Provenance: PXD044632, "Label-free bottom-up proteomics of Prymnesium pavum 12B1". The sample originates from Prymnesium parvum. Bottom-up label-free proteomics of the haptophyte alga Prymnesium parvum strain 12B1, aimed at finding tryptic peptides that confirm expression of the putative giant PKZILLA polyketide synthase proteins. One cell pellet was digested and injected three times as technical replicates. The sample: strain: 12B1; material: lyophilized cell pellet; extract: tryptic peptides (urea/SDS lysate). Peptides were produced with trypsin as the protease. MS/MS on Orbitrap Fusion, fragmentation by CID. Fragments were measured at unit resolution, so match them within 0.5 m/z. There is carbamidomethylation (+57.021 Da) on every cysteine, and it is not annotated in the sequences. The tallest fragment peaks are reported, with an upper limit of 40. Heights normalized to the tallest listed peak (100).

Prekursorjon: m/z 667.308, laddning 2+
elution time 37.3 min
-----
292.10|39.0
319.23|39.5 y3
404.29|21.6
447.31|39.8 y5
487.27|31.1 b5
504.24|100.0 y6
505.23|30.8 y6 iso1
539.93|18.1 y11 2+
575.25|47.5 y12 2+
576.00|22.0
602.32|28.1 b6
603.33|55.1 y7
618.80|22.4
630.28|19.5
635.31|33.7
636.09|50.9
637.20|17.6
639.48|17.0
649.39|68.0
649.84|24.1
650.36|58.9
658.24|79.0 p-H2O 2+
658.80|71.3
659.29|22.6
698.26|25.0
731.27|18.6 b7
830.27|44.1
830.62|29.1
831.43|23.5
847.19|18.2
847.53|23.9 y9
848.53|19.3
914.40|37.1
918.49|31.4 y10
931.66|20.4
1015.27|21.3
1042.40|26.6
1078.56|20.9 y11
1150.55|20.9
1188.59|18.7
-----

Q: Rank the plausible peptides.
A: ALACADEVGGAGSR (prob. 99%)

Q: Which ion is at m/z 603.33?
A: m/z 603.33 = y7; the last 7 residues (VGGAGSR), charge 1+.